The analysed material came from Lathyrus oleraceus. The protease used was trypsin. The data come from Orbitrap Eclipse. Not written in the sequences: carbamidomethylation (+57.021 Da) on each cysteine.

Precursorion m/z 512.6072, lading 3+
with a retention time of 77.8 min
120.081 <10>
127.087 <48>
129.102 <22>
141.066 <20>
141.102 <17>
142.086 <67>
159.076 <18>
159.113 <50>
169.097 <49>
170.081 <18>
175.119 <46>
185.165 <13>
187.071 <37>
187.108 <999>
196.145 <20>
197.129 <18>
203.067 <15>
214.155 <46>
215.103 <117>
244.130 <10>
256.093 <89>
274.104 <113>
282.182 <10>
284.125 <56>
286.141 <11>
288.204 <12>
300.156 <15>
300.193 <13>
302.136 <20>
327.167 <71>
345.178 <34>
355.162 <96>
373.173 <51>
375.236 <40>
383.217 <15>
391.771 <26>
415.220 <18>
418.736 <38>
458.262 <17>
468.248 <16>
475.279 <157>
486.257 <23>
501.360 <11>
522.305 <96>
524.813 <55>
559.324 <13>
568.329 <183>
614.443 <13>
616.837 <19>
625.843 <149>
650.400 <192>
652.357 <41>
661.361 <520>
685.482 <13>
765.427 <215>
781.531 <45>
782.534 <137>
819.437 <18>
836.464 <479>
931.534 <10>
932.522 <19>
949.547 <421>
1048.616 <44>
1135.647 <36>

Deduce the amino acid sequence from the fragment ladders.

A precursor at m/z 512.6072 with charge 3+ means a neutral mass of 1534.800 Da.

y series | from C-terminus | start H2O + H+ (19.018):
y1 175.119: +156.101 = R
y2 288.204: +113.085 = L/I
y3 375.236: +87.032 = S
y4 522.305: +147.069 = F
y5 650.400: +128.095 = K
y6 765.427: +115.027 = D
y7 836.464: +71.037 = A
y8 949.547: +113.083 = L/I
y9 1048.616: +99.069 = V
y10 1135.647: +87.031 = S
From: last y ion; to: whole peptide (MH+); difference: 400.16 = a gap (residues unknown)

Reading the b ions from the N-terminus, with a proton (1.007) as the start:
b2 215.103: +214.096 = possibly D + V (order not shown)
b3 286.141: +71.038 = A

Across the two ladders, b 286.141 to the complement of y 1135.647: 115.03 = D

These singly charged ions give only part of the sequence: [gap 214.096]ADSVLADKFSLR. I and L are not distinguished.

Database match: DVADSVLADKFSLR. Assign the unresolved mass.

DV weighs 214.095, for the gap of 214.096.
Total: 1534.799 Da calculated, 1534.800 Da from the precursor.

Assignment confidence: high, 99%
Assignments:
187.108	a2
661.361	y12²⁺
836.464	y7
949.547	y8
765.427	y6
650.400	y5
568.329	y10²⁺
475.279	y8²⁺
625.843	y11²⁺
215.103	b2
274.104	int ADS
522.305	y4
256.093	int ADS-H2O
284.125	int DSV-H2O
524.813	y9²⁺
373.173	int VADS
175.119	y1
1048.616	y9
652.357	y12-H2O²⁺
375.236	y3
418.736	y7²⁺
187.071	int AD
1135.647	y10
302.136	int DSV
616.837	y11-H2O²⁺
932.522	y8-NH3
819.437	y7-NH3
415.220	int DSVL
159.076	int AD-CO
300.156	int LAD
383.217	y6²⁺
203.067	int DS
559.324	y10-H2O²⁺
300.193	int SVL
288.204	y2
286.141	b3
120.081	immonium F
931.534	y8-H2O
244.130	int DK
282.182	int SVL-H2O